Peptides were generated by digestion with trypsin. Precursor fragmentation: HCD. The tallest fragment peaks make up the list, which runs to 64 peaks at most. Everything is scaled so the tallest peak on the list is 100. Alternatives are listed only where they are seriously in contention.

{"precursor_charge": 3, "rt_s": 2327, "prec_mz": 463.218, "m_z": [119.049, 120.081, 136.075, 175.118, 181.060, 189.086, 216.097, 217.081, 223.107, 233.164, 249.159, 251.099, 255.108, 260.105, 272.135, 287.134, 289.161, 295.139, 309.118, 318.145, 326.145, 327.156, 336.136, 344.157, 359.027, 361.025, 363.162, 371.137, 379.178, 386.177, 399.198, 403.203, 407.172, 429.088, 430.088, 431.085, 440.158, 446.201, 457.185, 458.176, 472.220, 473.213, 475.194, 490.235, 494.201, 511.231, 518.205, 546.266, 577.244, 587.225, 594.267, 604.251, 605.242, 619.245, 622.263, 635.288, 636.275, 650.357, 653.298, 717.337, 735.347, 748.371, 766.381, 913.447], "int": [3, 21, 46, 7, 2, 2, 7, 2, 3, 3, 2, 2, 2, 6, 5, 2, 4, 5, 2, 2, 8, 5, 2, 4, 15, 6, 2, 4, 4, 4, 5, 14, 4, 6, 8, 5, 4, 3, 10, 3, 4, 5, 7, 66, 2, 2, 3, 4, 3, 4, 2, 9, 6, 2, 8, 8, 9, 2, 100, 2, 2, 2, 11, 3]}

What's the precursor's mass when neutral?
Evaluating 3 × (m/z − 1.00728) gives 1386.632 Da.

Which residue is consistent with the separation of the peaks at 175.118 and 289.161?
Observed difference: 114.043. Matching residue: asparagine (N). Residue mass: 114.043.

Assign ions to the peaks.
653.298 (y5); 490.235 (y4); 136.075 (imm Y); 120.081 (imm F); 403.203 (y3); 766.381 (y6); 457.185 (b5-H2O); 604.251 (b6-H2O); 636.275 (y5-NH3); 635.288 (y5-H2O); 622.263 (b6); 326.145 (b4-H2O); 216.097 (b2); 475.194 (b5); 175.118 (y1); 605.242 (b6-NH3); 260.105 (internal AGM); 473.213 (y4-NH3); 272.135 (y2-NH3); 327.156 (y5++); 407.172 (internal AGMF); 289.161 (y2); 344.157 (b4); 472.220 (y4-H2O); 386.177 (y3-NH3); 913.447 (y7); 318.145 (y5-H2O++); 748.371 (y6-H2O); 287.134 (b3); 336.136 (internal GMF); 735.347 (b7); 594.267 (a6); 717.337 (b7-H2O)

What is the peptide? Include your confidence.
SQAGMFIYSNNR
Match probability: 0.99

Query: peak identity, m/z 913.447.
That's y7 at m/z 913.447, in other words the last 7 residues (FIYSNNR), charge 1+.